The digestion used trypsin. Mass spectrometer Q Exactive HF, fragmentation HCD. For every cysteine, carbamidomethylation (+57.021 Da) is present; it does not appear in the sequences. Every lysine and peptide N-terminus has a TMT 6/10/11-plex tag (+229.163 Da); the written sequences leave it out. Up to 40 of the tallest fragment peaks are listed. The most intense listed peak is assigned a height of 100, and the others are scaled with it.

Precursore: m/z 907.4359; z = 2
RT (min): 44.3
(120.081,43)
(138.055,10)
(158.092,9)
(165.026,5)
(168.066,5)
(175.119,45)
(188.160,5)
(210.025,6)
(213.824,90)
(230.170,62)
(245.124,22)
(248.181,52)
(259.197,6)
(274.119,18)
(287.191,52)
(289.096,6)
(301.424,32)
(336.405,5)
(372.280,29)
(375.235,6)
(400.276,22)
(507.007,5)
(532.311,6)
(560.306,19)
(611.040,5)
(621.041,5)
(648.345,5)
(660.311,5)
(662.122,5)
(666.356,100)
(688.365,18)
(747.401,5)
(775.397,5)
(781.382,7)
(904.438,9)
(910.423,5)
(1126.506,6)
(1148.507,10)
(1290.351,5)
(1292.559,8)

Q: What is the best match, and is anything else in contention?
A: GICQSEEN(deam)GSFLSR 0.99

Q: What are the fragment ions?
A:
* 175.119 = y1
* 375.235 = y3
* 666.356 = y6
* 781.382 = y7
* 910.423 = y8
* 1126.506 = y10
* 287.191 = b1
* 400.276 = b2
* 560.306 = b3
* 688.365 = b4
* 775.397 = b5
* 904.438 = b6
* 1148.507 = b8
* 1292.559 = b10
* 158.092 = y1-NH3
* 245.124 = y2-NH3
* 648.345 = y6-H2O
* 259.197 = a1
* 372.280 = a2
* 532.311 = a3
* 747.401 = a5
* 289.096 = int CQ
* 120.081 = F immonium
* 230.170 = whole tag

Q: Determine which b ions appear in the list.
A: b1, b2, b3, b4, b5, b6, b8 and b10.